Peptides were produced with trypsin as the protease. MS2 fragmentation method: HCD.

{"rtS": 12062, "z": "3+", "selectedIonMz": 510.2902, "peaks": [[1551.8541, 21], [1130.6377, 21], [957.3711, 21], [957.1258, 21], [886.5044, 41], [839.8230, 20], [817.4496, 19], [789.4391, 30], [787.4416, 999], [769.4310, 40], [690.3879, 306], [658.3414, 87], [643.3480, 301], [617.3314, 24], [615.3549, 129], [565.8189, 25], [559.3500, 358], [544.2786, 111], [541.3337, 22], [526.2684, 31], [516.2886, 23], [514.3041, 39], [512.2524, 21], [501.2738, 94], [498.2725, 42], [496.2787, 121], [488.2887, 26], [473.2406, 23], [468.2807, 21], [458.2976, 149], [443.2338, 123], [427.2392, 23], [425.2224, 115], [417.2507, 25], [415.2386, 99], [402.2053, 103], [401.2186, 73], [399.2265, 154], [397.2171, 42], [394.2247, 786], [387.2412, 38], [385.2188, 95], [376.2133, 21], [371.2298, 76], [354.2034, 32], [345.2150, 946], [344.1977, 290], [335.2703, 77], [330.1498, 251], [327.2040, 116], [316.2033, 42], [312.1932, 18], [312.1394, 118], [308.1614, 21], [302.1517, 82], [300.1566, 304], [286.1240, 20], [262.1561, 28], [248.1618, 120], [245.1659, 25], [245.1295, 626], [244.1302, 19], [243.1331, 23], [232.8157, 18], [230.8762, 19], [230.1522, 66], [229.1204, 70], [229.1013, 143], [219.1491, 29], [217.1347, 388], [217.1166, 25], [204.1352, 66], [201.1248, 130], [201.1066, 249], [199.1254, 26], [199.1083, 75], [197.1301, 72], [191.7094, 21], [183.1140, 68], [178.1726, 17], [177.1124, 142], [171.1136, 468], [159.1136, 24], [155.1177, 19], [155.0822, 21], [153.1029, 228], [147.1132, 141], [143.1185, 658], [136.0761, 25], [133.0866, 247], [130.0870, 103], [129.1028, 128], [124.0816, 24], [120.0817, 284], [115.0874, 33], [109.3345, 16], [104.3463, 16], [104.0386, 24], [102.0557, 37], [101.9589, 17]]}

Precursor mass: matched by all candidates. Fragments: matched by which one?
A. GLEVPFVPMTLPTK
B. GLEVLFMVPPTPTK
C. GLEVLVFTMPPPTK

A, sequence GLEVPFVPMTLPTK. The b and y ion matches total 17 for A, 9 for B and 9 for C.

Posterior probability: 99%
Marked peaks: y1 +K 147.1132, y2 +T 248.1618, y3 +P 345.2150, y4 +L 458.2976, y5 +T 559.3500, y6 +M 690.3879, y7 +P 787.4416, y7++ 394.2247, y8 +V 886.5044, y10 +PF 1130.6377, y10++ 565.8189, y11++ +V 615.3549, b2 +GL 171.1136, b3 +E 300.1566, b4 +V 399.2265, b5 +P 496.2787, b6 +F 643.3480, y1-H2O 129.1028, y1-NH3 130.0870, y2-H2O 230.1522, y3-H2O 327.2040, y5-H2O 541.3337, y7-H2O 769.4310, y7-H2O++ 385.2188, b2-H2O 153.1029, a2 143.1185, a4 371.2298, a5 468.2807, internal-VP 197.1301, internal-PT 199.1083, internal-PM-CO 201.1066, internal-EV-CO 201.1248, internal-PF-CO 217.1347, internal-PM 229.1013, internal-EV 229.1204, internal-LE 243.1331, internal-PF 245.1295, internal-PMT-H2O 312.1394, internal-TLP 312.1932, internal-PMT 330.1498, internal-VPF 344.1977, internal-PMTL 443.2338, internal-EVPF 473.2406, immonium E 102.0557, immonium F 120.0817